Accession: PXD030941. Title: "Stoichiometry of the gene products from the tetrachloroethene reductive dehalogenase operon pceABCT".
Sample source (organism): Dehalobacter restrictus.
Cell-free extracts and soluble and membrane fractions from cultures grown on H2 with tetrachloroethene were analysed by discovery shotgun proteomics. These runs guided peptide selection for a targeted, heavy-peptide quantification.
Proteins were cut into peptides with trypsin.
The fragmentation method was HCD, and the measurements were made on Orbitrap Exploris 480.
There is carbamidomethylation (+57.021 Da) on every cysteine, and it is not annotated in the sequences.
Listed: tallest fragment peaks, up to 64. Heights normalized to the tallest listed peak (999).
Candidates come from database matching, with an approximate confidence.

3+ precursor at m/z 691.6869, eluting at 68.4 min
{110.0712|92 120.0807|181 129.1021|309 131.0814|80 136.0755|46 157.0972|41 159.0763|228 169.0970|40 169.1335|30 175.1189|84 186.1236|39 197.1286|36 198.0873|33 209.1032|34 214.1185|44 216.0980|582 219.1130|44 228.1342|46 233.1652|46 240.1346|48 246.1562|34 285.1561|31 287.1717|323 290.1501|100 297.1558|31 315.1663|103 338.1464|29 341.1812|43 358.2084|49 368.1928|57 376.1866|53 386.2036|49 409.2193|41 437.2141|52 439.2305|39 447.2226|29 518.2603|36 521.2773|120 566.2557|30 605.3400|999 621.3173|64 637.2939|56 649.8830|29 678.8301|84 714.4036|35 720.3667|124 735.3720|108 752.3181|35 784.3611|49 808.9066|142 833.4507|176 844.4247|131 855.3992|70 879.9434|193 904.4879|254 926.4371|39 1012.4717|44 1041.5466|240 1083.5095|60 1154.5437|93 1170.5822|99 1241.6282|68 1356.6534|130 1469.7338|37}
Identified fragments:
175.1189 → y1 +R
246.1562 → y2 +A
409.2193 → y3 +Y
605.3400 → y5 +PV
720.3667 → y6 +D
833.4507 → y7 +L
904.4879 → y8 +A
1041.5466 → y9 +H
521.2773 → y9^2
1170.5822 → y10 +E
1241.6282 → y11 +A
621.3173 → y11^2
1356.6534 → y12 +D
678.8301 → y12^2
1469.7338 → y13 +I
735.3720 → y13^2
808.9066 → y14^2 +F
844.4247 → y15^2 +A
879.9434 → y16^2 +A
159.0763 → b2 +TG
216.0980 → b3 +G
315.1663 → b4 +V
386.2036 → b5 +A
198.0873 → b3-H2O
297.1558 → b4-H2O
368.1928 → b5-H2O
439.2305 → b6-H2O
131.0814 → a2
287.1717 → a4
358.2084 → a5
129.1021 → internal-GV-CO
157.0972 → internal-GV
169.1335 → internal-PV-CO
197.1286 → internal-PV
209.1032 → internal-HA
214.1185 → internal-GGV
219.1130 → internal-AF
228.1342 → internal-GVA
285.1561 → internal-GGVA
290.1501 → internal-AAF
338.1464 → internal-AEH
376.1866 → internal-FID
437.2141 → internal-HALD
447.2226 → internal-AFID
110.0712 → imm(H)
120.0807 → imm(F)
136.0755 → imm(Y)
Assignment: TGGVAAFIDAEHALDPVYAR
Match confidence: very strong, 99%
Mass error: +3.0 ppm; Matched intensity: 88%; Bond coverage: 17 of 19; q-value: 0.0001; Taxon: Dehalobacter restrictus; Order taken from the database: T1-G2, P16-V17